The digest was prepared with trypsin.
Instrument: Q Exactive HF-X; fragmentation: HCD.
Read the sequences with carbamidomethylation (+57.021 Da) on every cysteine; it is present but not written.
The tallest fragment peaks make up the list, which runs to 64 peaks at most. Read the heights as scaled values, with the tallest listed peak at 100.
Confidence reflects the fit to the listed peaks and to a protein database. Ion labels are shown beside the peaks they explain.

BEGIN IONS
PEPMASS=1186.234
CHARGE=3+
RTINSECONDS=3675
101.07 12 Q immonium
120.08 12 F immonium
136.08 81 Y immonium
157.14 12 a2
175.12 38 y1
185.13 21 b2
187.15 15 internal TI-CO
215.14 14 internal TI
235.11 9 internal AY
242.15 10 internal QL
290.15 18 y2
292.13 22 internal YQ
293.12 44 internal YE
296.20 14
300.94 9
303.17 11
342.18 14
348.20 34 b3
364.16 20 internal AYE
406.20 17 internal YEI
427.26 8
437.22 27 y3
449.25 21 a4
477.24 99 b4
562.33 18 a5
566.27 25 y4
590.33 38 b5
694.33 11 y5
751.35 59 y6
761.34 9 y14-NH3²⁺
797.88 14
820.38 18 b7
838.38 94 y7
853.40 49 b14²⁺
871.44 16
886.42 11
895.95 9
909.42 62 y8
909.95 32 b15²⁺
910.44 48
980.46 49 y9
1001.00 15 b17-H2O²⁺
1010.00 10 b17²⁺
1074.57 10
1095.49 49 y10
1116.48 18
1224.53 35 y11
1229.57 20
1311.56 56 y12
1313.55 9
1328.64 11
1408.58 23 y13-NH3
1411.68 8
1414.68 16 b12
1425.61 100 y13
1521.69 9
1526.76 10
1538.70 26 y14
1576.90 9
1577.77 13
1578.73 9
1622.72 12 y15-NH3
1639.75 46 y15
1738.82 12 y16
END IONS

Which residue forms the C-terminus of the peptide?
It is arginine (R).

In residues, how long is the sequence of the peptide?
It contains 31 residues.

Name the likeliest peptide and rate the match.
LAYEIN[+0.9840]DFKDGFYQLVTINSEDAASGQEFDR [good, 90%]

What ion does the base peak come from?
The peak at m/z 1425.61 comes from y13, that is, the last 13 residues (NSEDAASGQEFDR), charge 1+.

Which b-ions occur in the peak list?
b2, b3, b4, b5, b7, b12, b14, b15 and b17.

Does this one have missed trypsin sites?
Missed after K9; count 1.

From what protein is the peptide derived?
Small ribosomal subunit protein bS6 (rpsF, A0A1D2L7S2, Brochothrix thermosphacta), residues 47 to 77.